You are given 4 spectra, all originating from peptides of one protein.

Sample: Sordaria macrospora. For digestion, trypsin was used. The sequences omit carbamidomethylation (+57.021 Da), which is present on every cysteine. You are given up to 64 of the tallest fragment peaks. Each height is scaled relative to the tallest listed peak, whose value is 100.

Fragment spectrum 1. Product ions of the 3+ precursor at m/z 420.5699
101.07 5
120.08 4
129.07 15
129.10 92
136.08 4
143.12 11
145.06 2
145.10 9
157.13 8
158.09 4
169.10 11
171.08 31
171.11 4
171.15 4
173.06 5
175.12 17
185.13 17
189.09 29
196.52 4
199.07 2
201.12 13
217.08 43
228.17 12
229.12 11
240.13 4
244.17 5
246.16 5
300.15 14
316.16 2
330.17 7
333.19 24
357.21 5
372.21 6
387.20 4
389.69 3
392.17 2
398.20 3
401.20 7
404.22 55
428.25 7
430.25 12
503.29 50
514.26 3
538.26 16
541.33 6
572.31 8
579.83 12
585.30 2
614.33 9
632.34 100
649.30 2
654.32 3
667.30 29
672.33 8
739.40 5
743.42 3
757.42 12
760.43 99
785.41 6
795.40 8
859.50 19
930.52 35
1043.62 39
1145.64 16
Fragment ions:
| m/z | ion |
|---|---|
| 143.12 | int AV-CO |
| 157.13 | int LA-CO |
| 158.09 | y1-NH3 |
| 171.11 | int AV |
| 175.12 | y1 |
| 185.13 | int LA |
| 189.09 | a2 |
| 199.07 | b2-H2O |
| 201.12 | int DL-CO |
| 217.08 | b2 |
| 228.17 | int VK |
| 229.12 | int DL |
| 246.16 | y2 |
| 300.15 | int DLA |
| 316.16 | y3-NH3 |
| 330.17 | b3 |
| 333.19 | y3 |
| 357.21 | int VKE |
| 372.21 | y7-NH3++ |
| 387.20 | y4-NH3 |
| 401.20 | b4 |
| 404.22 | y4 |
| 428.25 | int AVKE |
| 430.25 | y8++ |
| 503.29 | y5 |
| 579.83 | y11++ |
| 614.33 | y6-H2O |
| 632.34 | y6 |
| 739.40 | b7-H2O |
| 760.43 | y7 |
| 859.50 | y8 |
| 1043.62 | y10 |
Hits:
1) TDLAVKEVASAR (0.99)

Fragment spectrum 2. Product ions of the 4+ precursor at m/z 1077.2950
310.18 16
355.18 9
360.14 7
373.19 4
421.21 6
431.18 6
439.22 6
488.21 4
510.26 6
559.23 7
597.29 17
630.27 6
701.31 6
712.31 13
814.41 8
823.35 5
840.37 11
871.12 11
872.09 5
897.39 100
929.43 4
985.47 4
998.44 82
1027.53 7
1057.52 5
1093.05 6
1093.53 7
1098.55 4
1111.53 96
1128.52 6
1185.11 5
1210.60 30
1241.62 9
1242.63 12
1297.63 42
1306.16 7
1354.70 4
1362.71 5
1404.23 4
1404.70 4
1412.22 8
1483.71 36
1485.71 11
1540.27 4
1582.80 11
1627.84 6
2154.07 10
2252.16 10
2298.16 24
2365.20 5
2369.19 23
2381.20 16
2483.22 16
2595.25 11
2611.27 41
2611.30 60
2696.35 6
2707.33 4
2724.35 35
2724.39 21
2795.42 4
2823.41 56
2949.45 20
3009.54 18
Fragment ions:
| m/z | ion |
|---|---|
| 310.18 | y2 |
| 355.18 | int VWS-H2O |
| 360.14 | b3 |
| 373.19 | int VWS |
| 421.21 | y3-H2O |
| 431.18 | b4 |
| 439.22 | y3 |
| 488.21 | int PGFAD |
| 510.26 | y4 |
| 559.23 | b5 |
| 597.29 | y5 |
| 630.27 | b6 |
| 701.31 | b7 |
| 712.31 | y6 |
| 814.41 | b8 |
| 823.35 | y7-NH3 |
| 840.37 | y7 |
| 871.12 | b25+++ |
| 897.39 | y8 |
| 929.43 | b9 |
| 998.44 | y9 |
| 1057.52 | b20++ |
| 1093.05 | b21++ |
| 1093.53 | y10-H2O |
| 1111.53 | y10 |
| 1128.52 | b11 |
| 1185.11 | b23++ |
| 1210.60 | y11 |
| 1297.63 | y12 |
| 1306.16 | b25++ |
| 1362.71 | b26++ |
| 1412.22 | b27++ |
| 1483.71 | y13 |
| 1540.27 | b29-NH3++ |
| 2298.16 | b22 |
| 2369.19 | b23 |
| 2483.22 | b24 |
| 2611.30 | b25 |
| 2707.33 | b26-NH3 |
| 2724.39 | b26 |
| 3009.54 | b28 |
Hits:
1) TEEAQAALDQALKKEPGFADAIANQLVWSVITGQDSAEYK (0.99)

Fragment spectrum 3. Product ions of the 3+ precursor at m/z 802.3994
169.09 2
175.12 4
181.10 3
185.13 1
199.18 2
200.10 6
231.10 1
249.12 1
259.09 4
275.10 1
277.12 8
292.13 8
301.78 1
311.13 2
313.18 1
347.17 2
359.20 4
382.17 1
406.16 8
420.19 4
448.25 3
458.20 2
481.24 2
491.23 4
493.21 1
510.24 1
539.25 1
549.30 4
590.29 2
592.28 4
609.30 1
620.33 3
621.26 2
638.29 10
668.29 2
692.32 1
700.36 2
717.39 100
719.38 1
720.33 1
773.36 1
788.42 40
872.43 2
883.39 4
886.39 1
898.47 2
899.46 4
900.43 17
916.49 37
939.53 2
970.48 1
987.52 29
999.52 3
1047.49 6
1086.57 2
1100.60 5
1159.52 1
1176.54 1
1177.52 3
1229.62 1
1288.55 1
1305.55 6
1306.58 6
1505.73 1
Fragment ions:
| m/z | ion |
|---|---|
| 175.12 | y1 |
| 185.13 | int LA |
| 200.10 | int QA |
| 231.10 | int EE-CO |
| 249.12 | int FE-CO |
| 259.09 | int EE |
| 275.10 | b2-NH3 |
| 277.12 | int FE |
| 292.13 | b2 |
| 313.18 | int LAQ |
| 347.17 | int QAF |
| 359.20 | y7++ |
| 382.17 | int AFY |
| 406.16 | int FEE |
| 420.19 | b3 |
| 448.25 | y4 |
| 481.24 | int AFYV |
| 491.23 | b4 |
| 539.25 | int YVFE |
| 549.30 | y5 |
| 620.33 | y6 |
| 621.26 | b5-NH3 |
| 638.29 | b5 |
| 700.36 | y7-NH3 |
| 717.39 | y7 |
| 788.42 | y8 |
| 872.43 | a7 |
| 883.39 | b7-NH3 |
| 898.47 | y9-H2O |
| 899.46 | y9-NH3 |
| 900.43 | b7 |
| 916.49 | y9 |
| 987.52 | y10 |
| 1047.49 | b8 |
| 1100.60 | y11 |
| 1176.54 | b9 |
| 1288.55 | b10-NH3 |
Hits:
1) YQQAFYVFEELAQAPATSSVR (0.99)

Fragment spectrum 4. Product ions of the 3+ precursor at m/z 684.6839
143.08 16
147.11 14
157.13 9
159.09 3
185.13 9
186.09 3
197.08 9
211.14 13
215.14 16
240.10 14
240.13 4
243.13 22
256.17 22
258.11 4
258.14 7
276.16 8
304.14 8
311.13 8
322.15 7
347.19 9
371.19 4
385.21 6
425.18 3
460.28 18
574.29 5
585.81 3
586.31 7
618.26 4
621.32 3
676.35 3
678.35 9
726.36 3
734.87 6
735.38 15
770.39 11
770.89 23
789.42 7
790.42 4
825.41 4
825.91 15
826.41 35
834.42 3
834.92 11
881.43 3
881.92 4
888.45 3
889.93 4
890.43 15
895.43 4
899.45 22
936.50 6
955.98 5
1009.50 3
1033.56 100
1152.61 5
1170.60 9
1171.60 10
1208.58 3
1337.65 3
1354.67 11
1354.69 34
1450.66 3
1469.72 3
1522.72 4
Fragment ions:
| m/z | ion |
|---|---|
| 147.11 | y1 |
| 157.13 | int AL-CO |
| 185.13 | int AL |
| 186.09 | int AN |
| 215.14 | int LT |
| 243.13 | int LE |
| 256.17 | b3 |
| 258.14 | y2-H2O |
| 276.16 | y2 |
| 304.14 | int PSH-H2O |
| 322.15 | int PSH |
| 347.19 | y3 |
| 371.19 | int LEQ |
| 385.21 | b4 |
| 460.28 | y4 |
| 585.81 | y10++ |
| 676.35 | y6 |
| 726.36 | y13-NH3++ |
| 734.87 | y13++ |
| 770.39 | y14++ |
| 789.42 | y7 |
| 825.41 | y15-H2O++ |
| 825.91 | y15-NH3++ |
| 834.42 | y15++ |
| 889.93 | y16-H2O++ |
| 890.43 | y16-NH3++ |
| 936.50 | y8 |
| 1033.56 | y9 |
| 1152.61 | y10-H2O |
| 1170.60 | y10 |
| 1171.60 | y10 M+1 |
| 1337.65 | y12-NH3 |
| 1354.69 | y12 |
Hits:
1) AALEQANPSHPFLTDLAEK (0.99)

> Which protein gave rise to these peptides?
Coatomer subunit epsilon (SMACR_02690, A0A8S9A5W7).

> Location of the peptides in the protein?
TDLAVKEVASAR (150-161), YQQAFYVFEELAQAPATSSVR (186-206), TEEAQAALDQALKKEPGFADAIANQLVWSVITGQDSAEYK (221-260), AALEQANPSHPFLTDLAEK (261-279).

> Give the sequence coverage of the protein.
Of 296 residues, they cover 92 (31%).